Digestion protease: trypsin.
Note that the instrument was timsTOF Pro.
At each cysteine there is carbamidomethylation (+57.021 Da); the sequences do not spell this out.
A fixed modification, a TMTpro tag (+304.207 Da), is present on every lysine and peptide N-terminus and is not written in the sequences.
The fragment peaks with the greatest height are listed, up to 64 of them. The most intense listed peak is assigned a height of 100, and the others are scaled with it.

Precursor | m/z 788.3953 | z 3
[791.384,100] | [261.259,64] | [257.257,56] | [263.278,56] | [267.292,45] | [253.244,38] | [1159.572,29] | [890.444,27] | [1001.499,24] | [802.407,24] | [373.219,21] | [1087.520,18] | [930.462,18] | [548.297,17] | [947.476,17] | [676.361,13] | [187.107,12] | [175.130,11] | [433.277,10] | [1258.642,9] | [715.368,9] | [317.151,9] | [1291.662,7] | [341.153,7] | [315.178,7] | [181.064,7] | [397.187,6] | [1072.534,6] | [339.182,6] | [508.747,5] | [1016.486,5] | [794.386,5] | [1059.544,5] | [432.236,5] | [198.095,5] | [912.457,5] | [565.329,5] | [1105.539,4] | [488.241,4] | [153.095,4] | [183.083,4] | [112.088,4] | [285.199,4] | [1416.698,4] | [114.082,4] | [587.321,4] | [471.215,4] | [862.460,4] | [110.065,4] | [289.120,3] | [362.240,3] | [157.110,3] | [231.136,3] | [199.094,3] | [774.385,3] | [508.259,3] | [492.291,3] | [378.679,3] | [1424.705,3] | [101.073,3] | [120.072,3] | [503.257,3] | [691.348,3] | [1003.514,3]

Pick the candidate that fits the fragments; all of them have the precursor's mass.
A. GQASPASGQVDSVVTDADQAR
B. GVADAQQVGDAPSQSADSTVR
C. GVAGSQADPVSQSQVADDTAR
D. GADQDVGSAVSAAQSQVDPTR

Answer D: GADQDVGSAVSAAQSQVDPTR. Matched fragment ions of the b and y series: 1 for A, 1 for B, 1 for C and 20 for D.

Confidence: 99%
Fragment matches:
791.38: b5
1159.57: y11
890.44: b6
1001.50: y9
802.41: y7
373.22: y3
1087.52: b9-H2O
930.46: y8
548.30: b3
947.48: b7
676.36: b4
187.11: internal-VS
433.28: b2
1258.64: y12
715.37: y6
1291.66: b11
1072.53: y10
1016.49: b8-H2O
912.46: y8-H2O
1105.54: b9
488.24: y4
112.09: immonium R-NH3
1416.70: y14
587.32: y5
471.22: y4-NH3
862.46: a6
362.24: b1
157.11: y1-H2O